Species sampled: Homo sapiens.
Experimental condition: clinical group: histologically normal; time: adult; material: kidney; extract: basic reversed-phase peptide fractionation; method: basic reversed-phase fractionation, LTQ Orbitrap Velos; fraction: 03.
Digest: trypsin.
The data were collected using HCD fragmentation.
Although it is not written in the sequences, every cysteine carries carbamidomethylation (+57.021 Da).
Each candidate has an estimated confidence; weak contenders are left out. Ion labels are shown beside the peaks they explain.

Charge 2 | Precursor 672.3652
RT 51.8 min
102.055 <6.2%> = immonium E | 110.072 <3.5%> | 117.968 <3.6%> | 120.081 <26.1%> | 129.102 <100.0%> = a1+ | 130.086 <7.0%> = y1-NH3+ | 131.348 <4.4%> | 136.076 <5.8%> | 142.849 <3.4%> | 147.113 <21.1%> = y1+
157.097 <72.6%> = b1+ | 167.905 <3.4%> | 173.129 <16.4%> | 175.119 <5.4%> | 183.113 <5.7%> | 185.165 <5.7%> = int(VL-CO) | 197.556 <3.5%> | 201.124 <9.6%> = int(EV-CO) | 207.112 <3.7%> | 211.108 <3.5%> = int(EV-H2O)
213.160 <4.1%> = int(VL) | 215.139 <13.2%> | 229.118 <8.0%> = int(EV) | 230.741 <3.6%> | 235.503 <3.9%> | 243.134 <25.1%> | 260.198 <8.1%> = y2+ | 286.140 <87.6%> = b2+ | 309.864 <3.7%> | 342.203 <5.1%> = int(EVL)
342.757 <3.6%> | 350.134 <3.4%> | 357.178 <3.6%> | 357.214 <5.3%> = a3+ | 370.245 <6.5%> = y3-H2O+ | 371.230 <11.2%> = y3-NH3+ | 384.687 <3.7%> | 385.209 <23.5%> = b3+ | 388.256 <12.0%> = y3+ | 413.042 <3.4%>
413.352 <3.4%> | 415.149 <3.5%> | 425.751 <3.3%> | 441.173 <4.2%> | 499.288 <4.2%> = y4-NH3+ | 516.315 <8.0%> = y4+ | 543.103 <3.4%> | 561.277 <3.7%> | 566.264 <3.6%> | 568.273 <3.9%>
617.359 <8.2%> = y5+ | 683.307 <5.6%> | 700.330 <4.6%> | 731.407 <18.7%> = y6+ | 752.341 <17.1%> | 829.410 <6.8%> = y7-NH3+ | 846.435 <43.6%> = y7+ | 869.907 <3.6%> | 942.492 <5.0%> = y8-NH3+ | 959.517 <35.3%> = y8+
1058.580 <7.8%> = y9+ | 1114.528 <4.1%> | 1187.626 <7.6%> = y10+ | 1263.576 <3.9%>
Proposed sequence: [+43.0058]-IEVLDNTQQLK
Estimated probability: 99%
Chemical formula: C57H98N16O21 | Calculated monoisotopic mass: 1342.7092 Da | Explained intensity: 71% | Species: Homo sapiens